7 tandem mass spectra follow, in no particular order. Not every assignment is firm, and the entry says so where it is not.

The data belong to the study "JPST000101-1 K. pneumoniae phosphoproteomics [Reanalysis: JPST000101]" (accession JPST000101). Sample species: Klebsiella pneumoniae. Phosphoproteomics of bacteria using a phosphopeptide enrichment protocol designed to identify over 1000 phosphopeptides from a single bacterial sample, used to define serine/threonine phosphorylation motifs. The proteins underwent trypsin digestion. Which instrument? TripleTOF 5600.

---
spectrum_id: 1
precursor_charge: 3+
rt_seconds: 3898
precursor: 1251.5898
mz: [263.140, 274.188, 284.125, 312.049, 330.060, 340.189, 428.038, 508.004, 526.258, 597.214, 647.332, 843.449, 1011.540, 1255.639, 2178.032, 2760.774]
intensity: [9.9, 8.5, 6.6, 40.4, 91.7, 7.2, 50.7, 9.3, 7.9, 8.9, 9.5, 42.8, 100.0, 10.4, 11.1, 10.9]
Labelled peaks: b3+ (284.125), int(PLE) (340.189), b5+ (526.258), y5+ (647.332), y7+ (843.449), y9+ (1011.540)
Likeliest peptide: ADPLEQGAGDQGLMFGYATNETDVLM(ox)PAPVTYAHR via the M+1 peak
Reliability: outside chance
Next best: ADPLEQGAGDQGLM(ox)FGYATNETDVLMPAPVTYAHR via the M+1 peak, outside chance
The fragments leave the site open.

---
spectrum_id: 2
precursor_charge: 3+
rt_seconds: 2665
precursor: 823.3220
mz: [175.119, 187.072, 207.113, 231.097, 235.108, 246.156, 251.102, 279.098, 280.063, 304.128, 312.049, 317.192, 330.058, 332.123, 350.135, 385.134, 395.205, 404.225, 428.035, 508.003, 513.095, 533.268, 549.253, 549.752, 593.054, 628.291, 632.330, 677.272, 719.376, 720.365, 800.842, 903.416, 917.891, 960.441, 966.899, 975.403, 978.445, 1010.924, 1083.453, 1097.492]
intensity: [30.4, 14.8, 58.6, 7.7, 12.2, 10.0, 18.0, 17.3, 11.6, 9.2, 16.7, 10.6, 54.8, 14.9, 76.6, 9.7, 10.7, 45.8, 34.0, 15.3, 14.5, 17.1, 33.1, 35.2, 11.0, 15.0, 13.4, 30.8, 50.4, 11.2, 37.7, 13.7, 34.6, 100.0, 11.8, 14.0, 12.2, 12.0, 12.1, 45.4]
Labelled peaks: y1+ (175.119), b2+ (187.072), int(YA-CO) (207.113), int(TE) (231.097), int(YA) (235.108), y2+ (246.156), int(DY-CO) (251.102), int(DY) (279.098), y3+ (317.192), b3-H2O+ (332.123), b3+ (350.135), y4+ (404.225), y5+ (533.268), y11-H2O++ (549.253), y11-NH3++ (549.752), y13-H3PO4++ (628.291), y6+ (632.330), y13++ (677.272), y7+ (719.376), y16-H3PO4++ (800.842), y9-H2O+ (903.416), y18-H3PO4++ (917.891), y10-H2O+ (960.441), y18++ (966.899), y19-H3PO4++ (975.403), y10+ (978.445), y20-H3PO4++ (1010.924), y11-H2O+ (1097.492)
Likeliest peptide: ADYADSFTEN(deam)GT(ph)HGSDSVESAAR
Reliability: probable
Next best: none close

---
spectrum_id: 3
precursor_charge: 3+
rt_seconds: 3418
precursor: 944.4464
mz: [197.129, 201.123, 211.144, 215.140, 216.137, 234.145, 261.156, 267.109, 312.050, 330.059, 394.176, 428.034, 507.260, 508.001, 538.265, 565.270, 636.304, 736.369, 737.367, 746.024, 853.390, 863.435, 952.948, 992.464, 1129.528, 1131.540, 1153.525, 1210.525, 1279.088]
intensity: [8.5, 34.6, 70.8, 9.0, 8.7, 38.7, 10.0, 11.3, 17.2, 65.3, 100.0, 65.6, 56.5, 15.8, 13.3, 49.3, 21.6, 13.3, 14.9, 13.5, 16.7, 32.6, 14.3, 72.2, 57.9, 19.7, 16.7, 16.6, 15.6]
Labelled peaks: int(LS) (201.123), b2+ (211.144), y2-H2O+ (216.137), y2+ (234.145), int(HE) (267.109), y3+ (394.176), y4+ (507.260), y9++ (565.270), y5+ (636.304), y7+ (863.435), y8+ (992.464), y9+ (1129.528)
Likeliest peptide: PLFSSHM(ox)IDLSEESLHENIEIC(cam)SK
Reliability: probable
Next best: none close

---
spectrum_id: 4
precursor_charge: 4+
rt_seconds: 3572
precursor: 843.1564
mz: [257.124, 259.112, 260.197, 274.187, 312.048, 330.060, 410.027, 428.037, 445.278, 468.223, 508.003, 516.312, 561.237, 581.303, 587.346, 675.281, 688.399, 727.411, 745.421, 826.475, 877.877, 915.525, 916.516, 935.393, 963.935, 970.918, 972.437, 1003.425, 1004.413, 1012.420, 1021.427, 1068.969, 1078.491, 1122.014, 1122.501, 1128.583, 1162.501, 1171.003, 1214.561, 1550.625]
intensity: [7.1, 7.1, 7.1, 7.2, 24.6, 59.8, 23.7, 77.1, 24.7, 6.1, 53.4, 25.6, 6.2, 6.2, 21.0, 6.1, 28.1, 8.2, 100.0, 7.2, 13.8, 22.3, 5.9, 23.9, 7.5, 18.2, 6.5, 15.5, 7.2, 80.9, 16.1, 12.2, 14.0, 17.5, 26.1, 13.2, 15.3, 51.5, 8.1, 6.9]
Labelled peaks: int(AGQ) (257.124), y2+ (260.197), y4+ (445.278), y5+ (516.312), b6-H2O+ (561.237), y6+ (587.346), y7+ (688.399), y8-H2O+ (727.411), y8+ (745.421), y9-H2O+ (826.475), b16++ (877.877), y10+ (915.525), b17++ (935.393), b19-H3PO4++ (972.437), b19-H2O++ (1012.420), b19++ (1021.427), b20-H2O++ (1068.969), b22-H3PO4++ (1122.014), y23-H3PO4++ (1128.583), b22-NH3++ (1162.501), b22++ (1171.003)
Likeliest peptide: DAGYTAVISHRS(ph)GETEDATIADLAVGTAAGQIK via the M+1 peak
Reliability: outside chance
Next best: DAGYTAVIS(ph)HRSGETEDATIADLAVGTAAGQIK via the M+1 peak, outside chance; DAGYT(ph)AVISHRSGETEDATIADLAVGTAAGQIK via the M+1 peak, outside chance; DAGYTAVISHRSGET(ph)EDATIADLAVGTAAGQIK via the M+1 peak, outside chance
The fragments leave the site open.

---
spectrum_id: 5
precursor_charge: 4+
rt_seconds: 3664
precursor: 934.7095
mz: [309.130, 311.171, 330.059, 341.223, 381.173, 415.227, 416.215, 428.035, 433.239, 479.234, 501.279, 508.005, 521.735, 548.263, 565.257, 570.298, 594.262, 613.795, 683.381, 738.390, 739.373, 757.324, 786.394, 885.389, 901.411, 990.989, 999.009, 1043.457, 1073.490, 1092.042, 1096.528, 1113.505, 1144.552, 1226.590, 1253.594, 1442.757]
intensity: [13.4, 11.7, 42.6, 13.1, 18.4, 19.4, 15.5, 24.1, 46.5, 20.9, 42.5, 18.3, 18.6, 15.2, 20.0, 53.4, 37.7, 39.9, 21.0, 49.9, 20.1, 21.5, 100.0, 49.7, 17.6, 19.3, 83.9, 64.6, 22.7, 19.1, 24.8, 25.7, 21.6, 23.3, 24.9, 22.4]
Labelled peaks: b3+ (309.130), y4-H2O+ (415.227), y4-NH3+ (416.215), y4+ (433.239), b5+ (479.234), y5+ (570.298), b6+ (594.262), y6+ (683.381), b7+ (757.324), b8+ (885.389), y18++ (999.009), b10+ (1043.457), y20++ (1092.042), b12+ (1253.594), y12+ (1442.757)
Likeliest peptide: NGHAVDYQTGPIIWGEPGTNGQHAFYQLIHQGTK via the M+1 peak
Reliability: probable
Next best: none close

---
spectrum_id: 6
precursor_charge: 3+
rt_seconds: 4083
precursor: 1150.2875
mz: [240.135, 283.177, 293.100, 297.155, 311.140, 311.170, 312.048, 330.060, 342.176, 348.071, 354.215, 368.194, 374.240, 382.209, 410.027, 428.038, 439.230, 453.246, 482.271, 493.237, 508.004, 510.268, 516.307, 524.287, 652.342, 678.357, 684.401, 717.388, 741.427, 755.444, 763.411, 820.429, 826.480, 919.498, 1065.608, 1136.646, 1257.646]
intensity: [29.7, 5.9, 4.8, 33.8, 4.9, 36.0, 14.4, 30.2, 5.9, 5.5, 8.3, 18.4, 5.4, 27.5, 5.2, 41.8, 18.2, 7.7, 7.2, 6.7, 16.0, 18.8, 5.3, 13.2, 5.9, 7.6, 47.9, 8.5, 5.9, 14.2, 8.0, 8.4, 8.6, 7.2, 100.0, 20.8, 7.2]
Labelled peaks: int(AAP) (240.135), int(PAQ) (297.155), int(AAPA) (311.170), int(AQAA) (342.176), int(APAQ) (368.194), y4+ (374.240), int(PAAAA) (382.209), int(PAQAA) (439.230), int(PAQAAA) (510.268), y8+ (684.401), y9+ (755.444), y10+ (826.480), y13+ (1065.608), y14+ (1136.646)
Likeliest peptide: VSTGSLIM(ox)IFEVAGAAPAAAPAQAAAPAAAAPAAAAGVK via the M+1 peak
Reliability: uncertain
Next best: none close

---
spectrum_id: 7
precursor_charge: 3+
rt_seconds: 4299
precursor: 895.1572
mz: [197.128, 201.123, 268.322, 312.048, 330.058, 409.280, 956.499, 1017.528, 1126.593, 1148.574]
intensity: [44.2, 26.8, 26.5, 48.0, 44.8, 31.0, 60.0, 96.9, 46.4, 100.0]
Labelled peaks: int(PV) (197.128), int(PVIV) (409.280), y8+ (956.499), b10+ (1017.528), y10+ (1126.593), b11+ (1148.574)
Likeliest peptide: HGPLALIDAEMPVIVVAPNNELLEK via the M+1 peak
Reliability: uncertain
Next best: none close